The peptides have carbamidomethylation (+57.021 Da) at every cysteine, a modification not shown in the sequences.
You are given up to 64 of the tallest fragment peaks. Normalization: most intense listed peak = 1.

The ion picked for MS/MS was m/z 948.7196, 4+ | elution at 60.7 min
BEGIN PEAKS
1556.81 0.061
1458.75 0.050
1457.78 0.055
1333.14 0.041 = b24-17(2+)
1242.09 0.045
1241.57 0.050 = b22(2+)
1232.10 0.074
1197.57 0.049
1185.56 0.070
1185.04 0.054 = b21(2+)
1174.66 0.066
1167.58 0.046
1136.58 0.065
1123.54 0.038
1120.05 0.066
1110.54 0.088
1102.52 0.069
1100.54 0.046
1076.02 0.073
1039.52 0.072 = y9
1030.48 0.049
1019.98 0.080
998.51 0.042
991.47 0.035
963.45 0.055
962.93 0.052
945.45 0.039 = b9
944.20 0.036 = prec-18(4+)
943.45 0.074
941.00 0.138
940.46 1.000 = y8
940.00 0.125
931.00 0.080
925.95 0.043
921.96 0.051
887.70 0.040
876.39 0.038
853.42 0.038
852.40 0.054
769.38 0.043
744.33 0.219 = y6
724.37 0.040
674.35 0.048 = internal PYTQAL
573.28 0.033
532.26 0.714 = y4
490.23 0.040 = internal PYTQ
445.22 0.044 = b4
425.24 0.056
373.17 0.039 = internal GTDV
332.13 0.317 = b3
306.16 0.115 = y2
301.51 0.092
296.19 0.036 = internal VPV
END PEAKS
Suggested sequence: MAEIGTDVQIYDHPTHPYTQALLSAVPVPDPEMR, fairly confident, 90%
Modifications: none
Molecular formula: C168H259N43O53S2
Precursor mass error: +4.2 ppm
Intensity explained: 56%
Cleavages seen: 10 of 33
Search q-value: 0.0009
Taxon: Streptomyces peucetius
Observed mass: 3790.849 Da

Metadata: The sample was taken from Streptomyces peucetius subsp. caesius. Digested with trypsin. Fragment spectra were generated by HCD and measured on Q Exactive HF.